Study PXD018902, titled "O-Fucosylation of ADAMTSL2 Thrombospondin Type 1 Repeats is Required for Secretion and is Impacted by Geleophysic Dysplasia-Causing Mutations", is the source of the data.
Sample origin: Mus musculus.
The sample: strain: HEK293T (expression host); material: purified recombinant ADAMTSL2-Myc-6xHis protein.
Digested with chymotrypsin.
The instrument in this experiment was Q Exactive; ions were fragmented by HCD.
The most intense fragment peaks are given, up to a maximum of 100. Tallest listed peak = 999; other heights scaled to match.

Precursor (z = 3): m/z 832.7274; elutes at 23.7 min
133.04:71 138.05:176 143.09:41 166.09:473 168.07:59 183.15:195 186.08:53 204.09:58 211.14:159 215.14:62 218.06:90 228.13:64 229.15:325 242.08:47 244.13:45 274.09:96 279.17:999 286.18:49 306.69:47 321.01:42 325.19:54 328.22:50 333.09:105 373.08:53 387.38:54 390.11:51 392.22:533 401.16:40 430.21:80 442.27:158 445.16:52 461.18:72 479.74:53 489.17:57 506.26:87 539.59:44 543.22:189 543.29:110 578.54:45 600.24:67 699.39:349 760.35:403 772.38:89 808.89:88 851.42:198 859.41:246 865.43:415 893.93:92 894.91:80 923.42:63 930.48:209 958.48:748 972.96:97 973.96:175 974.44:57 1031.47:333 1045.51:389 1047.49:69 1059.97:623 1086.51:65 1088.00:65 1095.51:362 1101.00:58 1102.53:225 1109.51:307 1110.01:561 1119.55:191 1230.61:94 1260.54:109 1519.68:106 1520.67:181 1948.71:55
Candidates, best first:
1) TD(cam)LRGVC(cam)VSGKC(cam)EPIGC(cam)DGVLF | very weak
2) (cam)-TDLRGVC(cam)VSGKC(cam)EPIGC(cam)DGVLF | very weak
Localization is not certain.
Observed mass: 2495.160 Da
Explained peaks for the first candidate: 133.04 immonium C(cam), 166.09 y(1), 183.15 internal PI-CO, 211.14 internal PI, 218.06 internal GC(cam), 244.13 internal VSG, 279.17 y(2), 333.09 internal GC(cam)D, 390.11 internal GC(cam)DG, 430.21 b(7)²⁺, 479.74 b(8)²⁺, 543.22 internal PIGC(cam)D, 543.29 b(4), 600.24 internal PIGC(cam)DG, 699.39 b(6), 760.35 b(13)²⁺, 808.89 b(14)²⁺, 859.41 b(7), 865.43 b(15)²⁺, 893.93 b(16)²⁺, 930.48 a(8), 958.48 b(8), 973.96 b(17)²⁺, 1031.47 b(18)²⁺, 1045.51 b(9), 1059.97 b(19)²⁺, 1101.00 b(20)-NH3²⁺, 1102.53 b(10), 1109.51 b(20)²⁺, 1110.01 b(20)²⁺ isotope, 1230.61 b(11), 1519.68 b(13), 1520.67 y(14)-H2O